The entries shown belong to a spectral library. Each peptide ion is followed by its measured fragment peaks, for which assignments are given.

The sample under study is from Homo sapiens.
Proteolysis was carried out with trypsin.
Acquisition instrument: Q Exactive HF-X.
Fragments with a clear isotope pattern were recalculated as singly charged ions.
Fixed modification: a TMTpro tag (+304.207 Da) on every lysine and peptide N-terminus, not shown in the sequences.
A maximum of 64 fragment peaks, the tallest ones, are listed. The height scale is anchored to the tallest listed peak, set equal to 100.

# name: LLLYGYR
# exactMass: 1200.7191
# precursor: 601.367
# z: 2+
|mz|intensity|label|
|:---|:---|:---|
|110.072|45||
|112.076|6||
|112.087|6|immonium R-NH3|
|115.087|3||
|116.071|6||
|120.081|11||
|136.076|28|immonium Y|
|155.093|3||
|158.093|12|y1-NH3|
|159.092|2||
|175.119|33|y1|
|193.097|5||
|206.093|3||
|209.182|2||
|209.192|3||
|221.092|3||
|227.175|3||
|229.168|2||
|230.171|10||
|232.141|4||
|232.177|3||
|233.180|4||
|266.124|3||
|288.203|3||
|305.214|9|tag ion|
|321.156|5|y2-NH3|
|323.225|9||
|334.175|3|LYG internal|
|342.249|4||
|378.177|6|y3-NH3|
|390.304|6|a1|
|395.204|4|y3|
|418.299|15|b1|
|434.258|10||
|451.320|16||
|461.353|2||
|519.817|2||
|522.358|7||
|531.383|17|b2|
|541.241|6|y4-NH3|
|547.342|12||
|558.267|5|y4|
|564.404|5||
|632.430|2||
|644.467|14|b3|
|651.401|5||
|660.427|26||
|662.369|5||
|671.353|4|y5|
|764.488|4||
|773.510|15||
|784.436|5|y6|
|807.531|3|b4|
|864.551|5|b5|
|910.571|4||
|927.597|3||
|969.555|4||
|972.564|4||
|1023.565|11||
|1028.582|12||
|1040.589|72||
|1046.608|100||
|1073.601|11||
|1201.729|28|parent|
Confidence: 99%

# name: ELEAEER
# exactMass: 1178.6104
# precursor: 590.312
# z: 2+
|mz|intensity|label|
|:---|:---|:---|
|110.072|4||
|112.087|3|immonium R-NH3|
|115.087|2||
|116.071|2||
|157.109|2|y1-H2O|
|158.093|5|y1-NH3|
|175.119|35|y1|
|201.087|2||
|210.569|2||
|226.119|2||
|230.171|4||
|233.180|2||
|243.134|1||
|269.125|4||
|286.151|2|y2-H2O|
|287.135|3|y2-NH3|
|304.162|32|y2|
|305.214|3|tag ion|
|312.178|14||
|314.171|1|LEA internal|
|323.225|3||
|330.129|1|EAE internal|
|338.696|1||
|390.304|2||
|398.167|2||
|406.262|1|a1|
|418.299|16||
|434.258|8|b1|
|461.341|3||
|487.214|1|y4-NH3|
|489.336|41||
|504.242|14|y4|
|547.342|7|b2|
|581.308|1|parent-H2O^2|
|633.284|2|y5|
|648.390|2|a3|
|676.384|12|b3|
|746.369|10|y6|
|747.421|10|b4|
|848.469|2|a5|
|857.394|1||
|868.438|2||
|876.465|13|b5|
|947.446|2||
|950.458|3||
|964.468|1||
|977.510|1|a6|
|1001.455|11||
|1004.466|2||
|1005.503|2|b6|
|1006.471|9||
|1018.480|73||
|1024.499|92||
|1047.477|6||
|1051.491|6||
|1179.619|100|parent|
|1458.753|1||
Confidence: 99%

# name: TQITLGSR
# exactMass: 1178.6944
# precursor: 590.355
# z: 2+
|mz|intensity|label|
|:---|:---|:---|
|110.072|9||
|112.087|5|immonium R-NH3|
|115.087|3||
|116.071|3||
|120.081|4||
|158.092|9|y1-NH3|
|175.119|22|y1|
|197.129|2||
|209.662|2||
|214.155|2||
|226.119|9||
|230.170|5||
|233.180|2||
|245.125|5|y2-NH3|
|262.151|3|y2|
|274.180|2||
|276.167|2||
|284.135|2||
|288.203|2||
|302.146|4|y3-NH3|
|305.214|4|tag ion|
|319.172|3|y3|
|323.225|3||
|325.187|2||
|365.725|2||
|373.187|10||
|405.278|2||
|406.262|3|b1|
|415.230|2|y4-NH3|
|432.256|3|y4|
|433.273|11||
|451.320|3||
|458.275|2||
|486.271|4||
|516.279|2|y5-NH3|
|533.305|3|y5|
|534.322|7|b2|
|619.409|2|a3|
|624.246|2||
|646.390|2|y6|
|647.406|5|b3|
|658.385|4||
|730.390|4||
|730.443|3|b4-H2O|
|747.415|8||
|748.456|8|b4|
|774.447|3|y7|
|805.455|3||
|875.495|2||
|947.524|2||
|950.535|4||
|963.539|2||
|975.541|3||
|980.560|2||
|981.557|2||
|1001.539|11||
|1006.555|17||
|1018.559|69||
|1024.578|100||
|1047.557|6||
|1052.573|5||
|1115.685|2||
|1135.677|2||
|1179.700|38|parent|
Confidence: 99%